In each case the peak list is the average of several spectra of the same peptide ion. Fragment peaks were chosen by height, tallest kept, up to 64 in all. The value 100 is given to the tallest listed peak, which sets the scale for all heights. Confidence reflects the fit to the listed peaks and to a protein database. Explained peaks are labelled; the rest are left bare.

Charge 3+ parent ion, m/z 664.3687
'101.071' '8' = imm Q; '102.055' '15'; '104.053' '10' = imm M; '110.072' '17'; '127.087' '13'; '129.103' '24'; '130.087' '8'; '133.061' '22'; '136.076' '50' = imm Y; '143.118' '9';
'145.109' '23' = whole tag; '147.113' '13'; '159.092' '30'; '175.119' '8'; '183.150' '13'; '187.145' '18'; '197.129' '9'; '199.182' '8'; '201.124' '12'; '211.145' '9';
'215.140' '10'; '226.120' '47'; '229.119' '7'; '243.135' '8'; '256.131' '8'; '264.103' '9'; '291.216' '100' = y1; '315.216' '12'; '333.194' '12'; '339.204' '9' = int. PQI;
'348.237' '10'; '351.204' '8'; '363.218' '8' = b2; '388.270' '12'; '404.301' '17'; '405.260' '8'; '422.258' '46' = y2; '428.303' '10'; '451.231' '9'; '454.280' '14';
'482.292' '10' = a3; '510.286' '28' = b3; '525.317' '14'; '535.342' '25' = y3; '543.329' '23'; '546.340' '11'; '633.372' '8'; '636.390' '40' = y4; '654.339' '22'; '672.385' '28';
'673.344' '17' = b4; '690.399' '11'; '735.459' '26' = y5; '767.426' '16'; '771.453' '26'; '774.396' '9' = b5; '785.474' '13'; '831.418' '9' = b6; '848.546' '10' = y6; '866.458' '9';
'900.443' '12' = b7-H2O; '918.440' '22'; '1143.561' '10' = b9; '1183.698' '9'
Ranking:
- [iTRAQ4plex]-FAFYTGSPQIVTLMK[iTRAQ4plex] (confidence 99%)
Calculated monoisotopic mass: 1990.0841 Da
Intensity explained: 41%
Order taken from the database: F1-A2, S7-Q9

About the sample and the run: Organism: Plasmodium falciparum. The peptide ions were fragmented by HCD.